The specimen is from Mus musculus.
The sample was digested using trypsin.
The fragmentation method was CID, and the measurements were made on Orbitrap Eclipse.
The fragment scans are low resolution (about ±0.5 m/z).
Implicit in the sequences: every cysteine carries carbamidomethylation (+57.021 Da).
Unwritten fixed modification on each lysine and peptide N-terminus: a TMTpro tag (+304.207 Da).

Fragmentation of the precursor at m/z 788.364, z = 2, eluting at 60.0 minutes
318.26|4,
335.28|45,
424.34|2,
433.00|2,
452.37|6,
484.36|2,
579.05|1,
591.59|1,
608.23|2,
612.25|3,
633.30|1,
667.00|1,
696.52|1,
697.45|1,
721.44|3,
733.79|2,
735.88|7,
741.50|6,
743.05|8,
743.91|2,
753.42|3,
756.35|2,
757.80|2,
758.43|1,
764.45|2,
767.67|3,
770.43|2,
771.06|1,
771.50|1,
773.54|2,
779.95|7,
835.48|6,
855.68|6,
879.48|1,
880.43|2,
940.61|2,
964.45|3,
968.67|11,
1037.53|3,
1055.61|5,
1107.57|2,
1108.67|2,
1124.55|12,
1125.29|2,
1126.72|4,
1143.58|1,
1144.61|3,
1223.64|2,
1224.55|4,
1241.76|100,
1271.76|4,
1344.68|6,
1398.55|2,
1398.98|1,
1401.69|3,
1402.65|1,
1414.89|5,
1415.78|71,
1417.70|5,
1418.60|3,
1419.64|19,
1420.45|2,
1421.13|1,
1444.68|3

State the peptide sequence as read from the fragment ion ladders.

Precursor neutral mass is 1574.713 Da (m/z 788.364, charge state 2+).

y series, C-terminal residue first, counted from water plus a proton (19.018):
y2 335.28: +316.26 = possibly C(+57.02) + R (order not shown)
y? 721.44: +386.16 = a stretch that the mass alone does not identify
y? 835.48: +114.04 = N
y? 964.45: +128.97 = E
y? 1124.55: +160.10 = C(+57.02)
MH+ minus the last y ion: 451.17 = F with the terminal +304.21

b series, reading in from the N-terminus, initial value a proton (1.007):
b1 452.37: +451.36 = F with the terminal +304.21
b3 741.50: +289.13 = possibly C(+57.02) + E (order not shown)
b5 968.67: +227.17 = possibly A + R, or L/I + N, or Q + V (order not shown)
b6 1055.61: +86.94 = S
b7 1126.72: +71.11 = A
b8 1241.76: +115.04 = D
b9 1401.69: +159.93 = C(+57.02)
MH+ less water exceeds the last b ion by 156.02, corresponding to R

The complement of y 721.44 lies 113.38 from b 968.67: L/I

For the matched peptide, FCENLSADCR, the calculated mass is 1574.714 Da. Note that the steps do not separate L from I.

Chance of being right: 0.99
Labelled peaks:
335.28  y2
721.44  y6
835.48  y7
964.45  y8
1124.55  y9
452.37  b1
741.50  b3
968.67  b5
1055.61  b6
1126.72  b7
1241.76  b8
1401.69  b9
318.26  y2-NH3
1037.53  b6-H2O
1108.67  b7-H2O
1223.64  b8-H2O
940.61  a5
1402.65  b9 M+1